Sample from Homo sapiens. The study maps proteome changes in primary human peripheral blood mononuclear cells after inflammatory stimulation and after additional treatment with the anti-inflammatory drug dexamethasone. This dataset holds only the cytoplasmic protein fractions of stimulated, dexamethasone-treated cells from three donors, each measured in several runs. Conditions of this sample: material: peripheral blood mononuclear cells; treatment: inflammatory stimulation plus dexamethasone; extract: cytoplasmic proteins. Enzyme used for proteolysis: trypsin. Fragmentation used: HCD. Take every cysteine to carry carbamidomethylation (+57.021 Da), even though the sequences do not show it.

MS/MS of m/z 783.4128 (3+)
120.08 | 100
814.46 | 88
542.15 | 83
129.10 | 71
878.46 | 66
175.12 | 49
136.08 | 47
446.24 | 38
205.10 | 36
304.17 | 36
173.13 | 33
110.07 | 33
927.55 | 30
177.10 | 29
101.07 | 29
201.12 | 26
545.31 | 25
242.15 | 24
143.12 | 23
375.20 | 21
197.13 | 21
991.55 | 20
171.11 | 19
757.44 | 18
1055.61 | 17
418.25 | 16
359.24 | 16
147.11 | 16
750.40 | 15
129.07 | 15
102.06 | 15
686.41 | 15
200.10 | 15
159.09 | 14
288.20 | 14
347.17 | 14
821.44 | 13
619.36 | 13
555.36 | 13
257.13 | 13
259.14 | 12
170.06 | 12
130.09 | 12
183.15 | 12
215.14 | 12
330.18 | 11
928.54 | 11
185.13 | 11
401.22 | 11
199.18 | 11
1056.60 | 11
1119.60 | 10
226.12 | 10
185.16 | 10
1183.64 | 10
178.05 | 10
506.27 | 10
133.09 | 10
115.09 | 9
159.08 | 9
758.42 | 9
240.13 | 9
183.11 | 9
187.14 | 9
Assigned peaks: {"175.12": "y1 +R", "288.20": "y2 +I", "359.24": "y3 +A", "506.27": "y4 +M(+15.99)", "619.36": "y5 +L", "750.40": "y6 +M", "821.44": "y7 +A", "878.46": "y8 +G", "991.55": "y9 +I", "1119.60": "y10 +Q", "205.10": "b2 +GF", "304.17": "b3 +V", "375.20": "b4 +A", "446.24": "b5 +A", "545.31": "b6 +V", "758.42": "b8 +VN", "555.36": "y5-CH4SO", "686.41": "y6-CH4SO", "757.44": "y7-CH4SO", "814.46": "y8-CH4SO", "927.55": "y9-CH4SO", "177.10": "a2", "418.25": "a5", "242.15": "internal VAA", "257.13": "internal AQG", "101.07": "Q immonium", "120.08": "F immonium"}
Suggested sequence: GFVAAVVNGSAQGAQIGAMLM(+15.99)AIR, confident
Modified residues: oxidation on M21; Molecular formula: C101H170N30O30S2; Precursor mass error: +1.1 ppm; Explained intensity: 53%; Bonds covered: 16 of 23; Organism: Homo sapiens; Residues whose order the peaks leave open: G1-F2, V7-N8, G9-A14